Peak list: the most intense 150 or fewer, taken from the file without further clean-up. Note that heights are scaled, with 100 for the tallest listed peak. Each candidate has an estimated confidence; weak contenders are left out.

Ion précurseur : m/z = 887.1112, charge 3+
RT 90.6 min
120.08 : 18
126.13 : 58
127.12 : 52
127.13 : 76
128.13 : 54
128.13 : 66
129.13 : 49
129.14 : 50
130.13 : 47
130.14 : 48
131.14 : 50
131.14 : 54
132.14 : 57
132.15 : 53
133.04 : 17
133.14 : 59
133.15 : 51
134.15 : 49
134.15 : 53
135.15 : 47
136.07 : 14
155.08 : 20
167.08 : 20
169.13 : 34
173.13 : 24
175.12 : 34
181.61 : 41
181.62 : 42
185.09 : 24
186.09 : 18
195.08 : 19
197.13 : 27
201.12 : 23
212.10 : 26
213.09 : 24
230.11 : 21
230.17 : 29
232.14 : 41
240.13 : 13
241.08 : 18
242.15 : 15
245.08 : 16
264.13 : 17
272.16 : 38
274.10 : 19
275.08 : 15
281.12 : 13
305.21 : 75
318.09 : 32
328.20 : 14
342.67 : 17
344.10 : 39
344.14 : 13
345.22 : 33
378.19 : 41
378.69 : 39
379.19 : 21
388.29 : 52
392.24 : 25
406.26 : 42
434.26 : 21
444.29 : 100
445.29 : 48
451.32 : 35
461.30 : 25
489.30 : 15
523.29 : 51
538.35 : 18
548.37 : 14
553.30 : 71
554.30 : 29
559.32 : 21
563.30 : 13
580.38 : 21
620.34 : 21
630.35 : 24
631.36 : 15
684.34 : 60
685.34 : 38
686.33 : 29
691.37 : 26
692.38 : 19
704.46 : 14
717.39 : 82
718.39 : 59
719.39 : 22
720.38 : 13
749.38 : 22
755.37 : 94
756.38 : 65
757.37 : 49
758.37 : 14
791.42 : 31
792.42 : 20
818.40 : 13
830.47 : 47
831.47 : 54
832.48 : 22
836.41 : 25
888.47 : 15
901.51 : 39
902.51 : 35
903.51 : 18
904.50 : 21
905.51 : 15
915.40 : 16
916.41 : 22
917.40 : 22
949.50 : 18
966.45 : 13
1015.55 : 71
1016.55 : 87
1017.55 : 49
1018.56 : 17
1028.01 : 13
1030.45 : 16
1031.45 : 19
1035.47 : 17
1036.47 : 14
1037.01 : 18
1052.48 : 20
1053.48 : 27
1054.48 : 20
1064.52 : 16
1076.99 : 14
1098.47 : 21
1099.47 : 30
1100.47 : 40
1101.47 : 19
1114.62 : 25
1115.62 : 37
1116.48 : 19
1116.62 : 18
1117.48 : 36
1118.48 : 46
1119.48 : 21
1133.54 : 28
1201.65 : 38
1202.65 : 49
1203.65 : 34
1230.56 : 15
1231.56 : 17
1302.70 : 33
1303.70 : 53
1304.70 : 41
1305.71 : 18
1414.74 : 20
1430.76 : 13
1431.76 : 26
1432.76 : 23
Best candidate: (tmtpro)-TM(ox)MAC(cam)GGSIQTSVNALSADVLGR
Confidence: probable, 90%
Runners-up: (tmtpro)-TMM(ox)AC(cam)GGSIQTSVNALSADVLGR (outside chance, 5%)
Chemical formula: C102[13C]7H188N30[15N]2O38S3 | Theoretical neutral mass: 2658.3100 Da | Explained intensity: 58% | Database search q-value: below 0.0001 | Protein: T-complex protein 1 subunit eta (CCT7, Q99832) | Species: Homo sapiens | Stretches of unproven order: G6-S8
Ion assignments (best match): reporter 126.13, reporter 127.12, reporter 127.13, reporter 128.13, reporter 128.13, reporter 129.13, reporter 129.14, reporter 130.13, reporter 130.14, reporter 131.14, reporter 131.14, reporter 132.14, reporter 132.15, C(cam) immonium 133.04, reporter 133.14, reporter 133.15, reporter 134.15, reporter 134.15, reporter 135.15, y1 175.12, y2 232.14, int(ALS) 272.16, int(SAD) 274.10, int(C(cam)GG) 275.08, intact tag 305.21, y3-NH3 328.20, y3 345.22, b1 406.26, y4 444.29, y4 isotope 445.29, b2-CH4SO 489.30, b2 553.30, b2 isotope 554.30, y5 559.32, b3-CH4SO 620.34, y6 630.35, y6 isotope 631.36, b3 684.34, b3 isotope 685.34, b4-CH4SO 691.37, b4-CH4SO isotope 692.38, y7 717.39, y7 isotope 718.39, y7 2nd isotope 719.39, b4 755.37, b4 isotope 756.38, b4 2nd isotope 757.37, b4 3rd isotope 758.37, y8 830.47, y9 901.51, y9 isotope 902.51, y9 2nd isotope 903.51, b5 915.40, y10 1015.55, y10 isotope 1016.55, y10 2nd isotope 1017.55, y10 3rd isotope 1018.56, b8-CH4SO 1052.48, b8-H2O 1098.47, y11 1114.62, b8 1116.48, y12 1201.65, y12 isotope 1202.65, y12 2nd isotope 1203.65, y13 1302.70, y14 1430.76

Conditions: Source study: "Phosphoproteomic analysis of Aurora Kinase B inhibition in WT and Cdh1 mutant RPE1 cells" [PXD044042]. Source organism: Homo sapiens. Sample conditions: strain: RPE1; material: cells; tmt mix: wild type and Cdh1 mutant, barasertib and untreated. Proteins were cut into peptides with trypsin. Instrument: Orbitrap Eclipse, HCD.